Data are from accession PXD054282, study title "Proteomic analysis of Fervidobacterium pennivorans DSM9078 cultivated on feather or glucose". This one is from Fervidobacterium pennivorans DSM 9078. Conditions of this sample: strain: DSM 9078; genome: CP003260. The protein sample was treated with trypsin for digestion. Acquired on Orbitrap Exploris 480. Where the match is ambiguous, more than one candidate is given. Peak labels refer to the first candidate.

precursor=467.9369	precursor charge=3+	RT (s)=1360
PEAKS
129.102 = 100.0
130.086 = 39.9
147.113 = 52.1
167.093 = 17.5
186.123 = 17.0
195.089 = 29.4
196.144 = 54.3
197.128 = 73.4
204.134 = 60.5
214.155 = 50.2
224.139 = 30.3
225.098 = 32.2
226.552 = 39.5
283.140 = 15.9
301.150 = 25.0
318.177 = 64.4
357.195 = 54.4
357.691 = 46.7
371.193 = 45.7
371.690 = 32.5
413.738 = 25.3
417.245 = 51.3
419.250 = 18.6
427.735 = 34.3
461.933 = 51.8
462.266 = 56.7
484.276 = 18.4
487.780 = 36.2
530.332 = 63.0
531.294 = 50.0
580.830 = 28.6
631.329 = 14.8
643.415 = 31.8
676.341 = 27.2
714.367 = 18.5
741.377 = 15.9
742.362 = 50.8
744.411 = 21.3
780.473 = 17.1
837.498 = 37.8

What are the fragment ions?
147.11 [y1], 204.13 [y2], 318.18 [y3], 417.25 [y4], 530.33 [y5], 643.42 [y6], 780.47 [y7], 837.50 [y8], 419.25 [y8^2], 487.78 [y9^2], 531.29 [y10^2], 580.83 [y11^2], 129.10 [y1-H2O], 130.09 [y1-NH3], 186.12 [y2-H2O], 301.15 [y3-NH3], 224.14 [b2-H2O], 741.38 [b7-H2O], 742.36 [b7-NH3], 371.19 [b7-H2O^2], 427.74 [b8-H2O^2], 484.28 [b9-H2O^2], 214.16 [a2], 461.93 [prec-H2O^3], 462.27 [prec-NH3^3], 167.09 [int HG-CO], 195.09 [int HG], 225.10 [int SH]

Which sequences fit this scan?
QLVSHGHILVNGK [very high]

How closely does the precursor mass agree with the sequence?
Against the calculated m/z of 467.9369, the error is 0.0 ppm.

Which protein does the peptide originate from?
Small ribosomal subunit protein uS4 (rpsD, H9UD70), residues 118 to 130.